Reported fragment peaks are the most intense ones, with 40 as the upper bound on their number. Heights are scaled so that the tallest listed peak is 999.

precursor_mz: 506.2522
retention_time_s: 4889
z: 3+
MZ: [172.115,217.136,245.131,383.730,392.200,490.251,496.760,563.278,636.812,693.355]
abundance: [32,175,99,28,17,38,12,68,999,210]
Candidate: MLFDEDILEHVR
Posterior probability: 90%
Modifications: none | Calculated monoisotopic mass: 1515.7392 Da | Neutral mass: 1515.735 Da | Order not fixed by the main ion series: D4-D6, I7-R12
Assignments: 383.730 -> y6^2, 563.278 -> y9^2, 636.812 -> y10^2, 693.355 -> y11^2, 245.131 -> b2, 392.200 -> b3, 496.760 -> y8-H2O^2, 217.136 -> a2

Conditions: Peptides were produced with trypsin as the protease. MS2 spectra: CID, acquired on LTQ Orbitrap Velos.